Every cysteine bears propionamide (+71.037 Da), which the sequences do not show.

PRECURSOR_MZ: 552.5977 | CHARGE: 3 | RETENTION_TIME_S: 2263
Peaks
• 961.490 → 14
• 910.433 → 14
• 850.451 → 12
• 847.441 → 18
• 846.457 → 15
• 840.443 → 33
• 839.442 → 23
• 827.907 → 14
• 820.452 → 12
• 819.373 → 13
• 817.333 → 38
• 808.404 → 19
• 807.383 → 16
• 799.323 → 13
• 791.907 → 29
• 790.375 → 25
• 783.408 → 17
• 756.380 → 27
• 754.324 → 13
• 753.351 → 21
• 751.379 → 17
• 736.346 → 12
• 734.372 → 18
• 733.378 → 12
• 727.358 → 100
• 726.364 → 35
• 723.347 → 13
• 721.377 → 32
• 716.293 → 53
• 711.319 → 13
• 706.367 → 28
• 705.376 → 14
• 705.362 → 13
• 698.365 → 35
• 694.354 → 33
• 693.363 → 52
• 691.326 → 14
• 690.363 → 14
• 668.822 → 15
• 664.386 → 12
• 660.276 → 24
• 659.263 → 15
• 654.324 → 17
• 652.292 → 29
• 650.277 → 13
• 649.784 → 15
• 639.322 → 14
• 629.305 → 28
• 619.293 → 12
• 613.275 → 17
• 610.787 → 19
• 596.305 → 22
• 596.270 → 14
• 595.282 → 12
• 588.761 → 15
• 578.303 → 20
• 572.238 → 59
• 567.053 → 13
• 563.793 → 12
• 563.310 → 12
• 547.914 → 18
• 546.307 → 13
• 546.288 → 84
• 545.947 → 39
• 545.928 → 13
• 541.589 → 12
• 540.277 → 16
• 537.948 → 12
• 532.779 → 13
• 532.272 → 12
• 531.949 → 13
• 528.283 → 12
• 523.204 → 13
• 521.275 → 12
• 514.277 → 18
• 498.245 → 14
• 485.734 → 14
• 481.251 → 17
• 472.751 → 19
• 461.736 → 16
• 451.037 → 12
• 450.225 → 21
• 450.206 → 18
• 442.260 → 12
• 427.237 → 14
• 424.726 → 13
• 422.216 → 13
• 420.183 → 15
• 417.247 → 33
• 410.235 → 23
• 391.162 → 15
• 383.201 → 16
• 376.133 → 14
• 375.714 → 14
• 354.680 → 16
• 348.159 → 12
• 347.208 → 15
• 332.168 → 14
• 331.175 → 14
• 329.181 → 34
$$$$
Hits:
1) SPGAHYLLTGSYDM(+15.99)K - 99%
Backbone bonds with an ion: 8 of 14
Fragment ions: b7-H2O++ at 354.680 | y3-H2O at 391.162 | a5 at 422.216 | b5 at 450.206 | b9-H2O++ at 461.736 | y4 at 572.238 | y10-NH3++ at 595.282 | b6 at 613.275 | y6-CH4SO at 652.292 | y5 at 659.263 | a7 at 698.365 | y6 at 716.293 | b7 at 726.364 | y13++ at 736.346 | y7-H2O at 799.323 | y7 at 817.333 | b8 at 839.442

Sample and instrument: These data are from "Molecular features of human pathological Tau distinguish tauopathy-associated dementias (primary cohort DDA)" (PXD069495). The sample is from Homo sapiens. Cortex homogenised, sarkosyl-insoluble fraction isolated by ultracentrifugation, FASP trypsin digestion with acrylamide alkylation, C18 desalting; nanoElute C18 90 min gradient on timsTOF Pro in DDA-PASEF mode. Sample conditions: material: cerebral cortex; clinical group: chronic traumatic encephalopathy; extract: sarkosyl-insoluble fraction. The protein sample was treated with trypsin for digestion. Acquisition was done on timsTOF Pro.